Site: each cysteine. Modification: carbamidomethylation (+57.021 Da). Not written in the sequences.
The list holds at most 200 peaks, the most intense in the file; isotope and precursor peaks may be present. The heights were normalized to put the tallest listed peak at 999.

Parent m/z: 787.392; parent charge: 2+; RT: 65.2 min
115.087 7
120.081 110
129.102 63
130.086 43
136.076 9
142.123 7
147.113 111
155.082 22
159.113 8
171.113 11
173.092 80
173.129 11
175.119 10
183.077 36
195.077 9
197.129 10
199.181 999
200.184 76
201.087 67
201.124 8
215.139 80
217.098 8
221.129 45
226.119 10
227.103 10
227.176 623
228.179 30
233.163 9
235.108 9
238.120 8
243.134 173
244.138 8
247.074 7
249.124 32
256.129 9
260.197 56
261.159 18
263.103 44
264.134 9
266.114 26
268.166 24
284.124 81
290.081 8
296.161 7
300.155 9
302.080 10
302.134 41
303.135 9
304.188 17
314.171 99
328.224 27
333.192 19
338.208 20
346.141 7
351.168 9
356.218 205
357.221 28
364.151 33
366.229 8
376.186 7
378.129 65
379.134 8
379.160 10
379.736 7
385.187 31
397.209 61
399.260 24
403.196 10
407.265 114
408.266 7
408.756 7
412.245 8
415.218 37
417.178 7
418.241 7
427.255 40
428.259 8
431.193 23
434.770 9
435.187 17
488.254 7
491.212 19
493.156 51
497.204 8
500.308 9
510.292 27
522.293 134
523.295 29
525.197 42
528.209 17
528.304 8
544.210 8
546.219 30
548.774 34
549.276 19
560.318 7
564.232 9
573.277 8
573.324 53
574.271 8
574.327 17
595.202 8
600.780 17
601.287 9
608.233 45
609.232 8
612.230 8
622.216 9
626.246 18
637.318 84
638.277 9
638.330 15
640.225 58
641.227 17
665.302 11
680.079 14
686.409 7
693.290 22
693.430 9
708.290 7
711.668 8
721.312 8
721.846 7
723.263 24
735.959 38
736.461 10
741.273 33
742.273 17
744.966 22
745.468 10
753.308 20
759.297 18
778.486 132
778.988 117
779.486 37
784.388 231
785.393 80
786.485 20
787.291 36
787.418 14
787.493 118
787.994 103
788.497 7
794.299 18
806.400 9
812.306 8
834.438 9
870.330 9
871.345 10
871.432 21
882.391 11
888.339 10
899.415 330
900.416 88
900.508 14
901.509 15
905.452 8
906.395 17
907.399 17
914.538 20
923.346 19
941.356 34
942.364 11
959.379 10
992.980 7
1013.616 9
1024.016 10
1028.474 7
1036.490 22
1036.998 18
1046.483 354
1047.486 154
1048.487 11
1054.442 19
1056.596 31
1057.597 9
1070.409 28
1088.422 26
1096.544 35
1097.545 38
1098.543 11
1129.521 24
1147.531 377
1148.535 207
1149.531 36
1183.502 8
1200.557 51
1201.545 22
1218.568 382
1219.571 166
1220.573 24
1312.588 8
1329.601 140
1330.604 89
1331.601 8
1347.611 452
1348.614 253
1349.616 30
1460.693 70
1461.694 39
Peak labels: 199.181 -> a2, 227.176 -> b2, 1347.611 -> y11, 1218.568 -> y10, 1147.531 -> y9, 1046.483 -> y8, 899.415 -> y7, 1348.614 -> y11 M+1, 784.388 -> y6, 1148.535 -> y9 M+1, 356.218 -> b3, 243.134 -> LE internal, 1219.571 -> y10 M+1, 1047.486 -> y8 M+1, 1329.601 -> y11-18, 522.293 -> y4, 407.265 -> y3, 147.113 -> y1, 120.081 -> imm(F), 314.171 -> LEA internal, 1330.604 -> y11-18 M+1, 900.416 -> y7 M+1, 637.318 -> y5, 284.124 -> EAT-18 internal, 785.393 -> y6 M+1, 215.139 -> LE-28 internal, 173.092 -> AT internal, 200.184 -> a2 M+1, 1460.693 -> y12, 201.087 -> EA internal, 378.129 -> DFD internal, 129.102 -> y1-18, 260.197 -> y2, 1200.557 -> y10-18, 493.156 -> DFDD internal, 221.129 -> TF-28 internal, 263.103 -> FD internal, 130.086 -> y1-17, 525.197 -> FDFD internal, 302.134 -> EAT internal, 427.255 -> b4, 1461.694 -> y12 M+1, 415.218 -> LEAT internal, 183.077 -> EA-18 internal, 1149.531 -> y9 M+2, 364.151 -> TFD internal, 249.124 -> TF internal, 228.179 -> b2 M+1, 1349.616 -> y11 M+2, 523.295 -> y4 M+1, 357.221 -> b3 M+1, 510.292 -> b5-18, 328.224 -> a3, 399.260 -> a4, 1220.573 -> y10 M+2, 1129.521 -> y9-18, 1201.545 -> y10-17, 155.082 -> AT-18 internal, 338.208 -> b3-18, 491.212 -> DDFI internal, 261.159 -> FI internal, 600.780 -> y10-18^2, 435.187 -> ATFD internal, 1048.487 -> y8 M+2, 882.391 -> y7-17, 665.302 -> y11-18^2, 500.308 -> a5, 303.135 -> EAT internal M+1, 235.108 -> FD-28 internal, 233.163 -> FI-28 internal, 1331.601 -> y11-18 M+2, 574.271 -> y9^2, 528.304 -> b5, 244.138 -> LE internal M+1, 379.134 -> DFD internal M+1, 428.259 -> b4 M+1, 296.161 -> LEA-18 internal, 408.266 -> y3 M+1, 376.186 -> DFI internal, 346.141 -> TFD-18 internal, 1028.474 -> y8-18, 721.846 -> y12-18^2
Best match: ILEATFDFDDFIK 99%
Modified residues: none
Chemical formula: C75H108N14O23
Theoretical neutral mass: 1572.7712 Da
Matched intensity: 77%
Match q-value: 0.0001
From protein: Signal recognition particle protein (ffh, P74214)
Species: Synechocystis sp.

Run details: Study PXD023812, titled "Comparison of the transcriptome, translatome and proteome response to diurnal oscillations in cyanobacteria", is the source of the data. Sample: Synechocystis sp. PCC 6803 substr. GT-I. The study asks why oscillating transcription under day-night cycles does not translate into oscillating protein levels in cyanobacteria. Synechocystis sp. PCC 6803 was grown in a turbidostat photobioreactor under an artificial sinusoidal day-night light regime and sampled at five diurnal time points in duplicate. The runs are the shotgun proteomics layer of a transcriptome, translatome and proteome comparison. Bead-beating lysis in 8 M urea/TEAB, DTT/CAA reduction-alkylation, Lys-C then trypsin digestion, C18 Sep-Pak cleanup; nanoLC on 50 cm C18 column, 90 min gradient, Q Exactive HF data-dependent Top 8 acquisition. Recorded for this sample: strain: PCC 6803 substrain GT-I; material: cells; medium: BG-11; setting: turbidostat photobioreactor, artificial day-night light regime, 7% CO2. The proteins were cleaved with trypsin. Recorded with HCD fragmentation (instrument: Q Exactive HF).